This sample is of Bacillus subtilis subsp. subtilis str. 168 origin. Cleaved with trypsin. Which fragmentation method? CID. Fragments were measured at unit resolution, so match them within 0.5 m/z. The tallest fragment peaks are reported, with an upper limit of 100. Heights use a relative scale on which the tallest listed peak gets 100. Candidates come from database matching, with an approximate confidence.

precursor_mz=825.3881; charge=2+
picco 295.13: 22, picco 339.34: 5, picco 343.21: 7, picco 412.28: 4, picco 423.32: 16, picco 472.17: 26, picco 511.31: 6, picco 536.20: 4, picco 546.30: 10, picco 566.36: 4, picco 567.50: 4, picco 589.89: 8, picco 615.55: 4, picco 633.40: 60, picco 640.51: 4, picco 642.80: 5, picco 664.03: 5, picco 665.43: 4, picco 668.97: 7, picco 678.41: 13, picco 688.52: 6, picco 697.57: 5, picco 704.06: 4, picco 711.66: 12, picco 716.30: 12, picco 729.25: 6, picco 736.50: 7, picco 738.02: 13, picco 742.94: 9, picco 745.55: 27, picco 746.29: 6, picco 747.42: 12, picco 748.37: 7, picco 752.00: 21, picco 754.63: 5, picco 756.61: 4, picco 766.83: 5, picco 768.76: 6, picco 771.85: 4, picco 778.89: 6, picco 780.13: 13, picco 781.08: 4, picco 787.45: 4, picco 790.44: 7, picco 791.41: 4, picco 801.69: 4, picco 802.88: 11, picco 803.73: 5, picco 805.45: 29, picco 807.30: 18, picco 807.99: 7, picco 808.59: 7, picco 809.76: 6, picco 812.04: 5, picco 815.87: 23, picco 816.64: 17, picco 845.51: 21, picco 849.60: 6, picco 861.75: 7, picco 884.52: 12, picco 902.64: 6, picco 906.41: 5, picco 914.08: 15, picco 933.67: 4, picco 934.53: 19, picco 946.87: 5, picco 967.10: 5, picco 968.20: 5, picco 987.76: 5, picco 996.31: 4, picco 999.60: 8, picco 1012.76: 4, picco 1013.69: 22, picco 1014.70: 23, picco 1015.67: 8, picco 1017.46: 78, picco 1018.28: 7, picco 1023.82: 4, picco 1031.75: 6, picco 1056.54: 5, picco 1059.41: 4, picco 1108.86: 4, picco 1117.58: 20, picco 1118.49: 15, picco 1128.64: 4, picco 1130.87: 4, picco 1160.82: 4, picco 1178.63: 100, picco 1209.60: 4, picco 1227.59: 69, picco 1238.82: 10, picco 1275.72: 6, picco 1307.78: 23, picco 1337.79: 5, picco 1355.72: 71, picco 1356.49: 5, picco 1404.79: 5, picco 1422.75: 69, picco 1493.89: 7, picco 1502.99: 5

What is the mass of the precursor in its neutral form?
1648.762 Da; that is (m/z − 1.00728) times 2.

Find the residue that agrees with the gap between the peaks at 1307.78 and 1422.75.
Between the peaks lies a gap of 114.97, matching aspartate (D), for which the residue mass is 115.03.

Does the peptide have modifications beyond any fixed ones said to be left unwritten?
Yes. Present: carbamidomethylation on the N-terminus.

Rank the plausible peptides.
[+57.0215]-VADEPFEGDPLKFE 90%

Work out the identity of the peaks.
295.13 y_2
343.21 b_3
423.32 y_3
472.17 b_4
589.89 y_10(2+)
633.40 y_5
678.41 b_12(2+)
716.30 b_6
747.42 y_13(2+)
752.00 b_13(2+)
787.45 y_7-H2O
805.45 y_7
845.51 b_7
884.52 b_8-H2O
934.53 y_8
1017.46 b_9
1018.28 b_9 isotope
1178.63 y_10
1209.60 b_11-H2O
1227.59 b_11
1307.78 y_11
1337.79 b_12-H2O
1355.72 b_12
1422.75 y_12

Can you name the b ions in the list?
b3, b4, b6, b7, b9, b11, b12 and b13.